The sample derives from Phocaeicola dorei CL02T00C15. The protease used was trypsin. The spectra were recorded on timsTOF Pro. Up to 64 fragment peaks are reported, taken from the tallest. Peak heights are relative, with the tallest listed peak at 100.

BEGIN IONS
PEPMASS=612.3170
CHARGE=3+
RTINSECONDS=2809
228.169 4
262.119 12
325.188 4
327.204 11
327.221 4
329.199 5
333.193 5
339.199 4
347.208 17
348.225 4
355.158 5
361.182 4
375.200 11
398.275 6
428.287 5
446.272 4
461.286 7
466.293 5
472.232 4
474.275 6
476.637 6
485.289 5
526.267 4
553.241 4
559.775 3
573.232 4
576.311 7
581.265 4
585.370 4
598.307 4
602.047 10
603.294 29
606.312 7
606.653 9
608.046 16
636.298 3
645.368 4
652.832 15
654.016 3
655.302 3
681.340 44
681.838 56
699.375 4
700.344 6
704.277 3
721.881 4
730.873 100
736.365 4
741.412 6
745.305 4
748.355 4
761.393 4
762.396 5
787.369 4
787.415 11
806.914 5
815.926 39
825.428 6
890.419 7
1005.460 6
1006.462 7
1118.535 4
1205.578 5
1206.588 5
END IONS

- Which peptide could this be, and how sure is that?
  GFGIVGVSLDENADKWK
Probability correct: 99%
Lower-ranked matches: none found

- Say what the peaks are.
  262.119: b3
327.204: internal GIVG
333.193: y2
347.208: a4
375.200: b4
461.286: y3
474.275: b5
559.775: y9^2
576.311: y4
603.294: y10^2
606.312: parent-H2O^3
652.832: y11^2
681.340: y12^2
681.838: y12^2 isotope
699.375: b8-H2O
721.881: y13-H2O^2
730.873: y13^2
761.393: y6
787.415: y14^2
806.914: y15-H2O^2
815.926: y15^2
890.419: y7
1005.460: y8
1006.462: y8 isotope
1118.535: y9
1205.578: y10
1206.588: y10 isotope

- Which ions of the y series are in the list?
  y2, y3, y4, y6, y7, y8, y9, y10, y11, y12, y13, y14 and y15.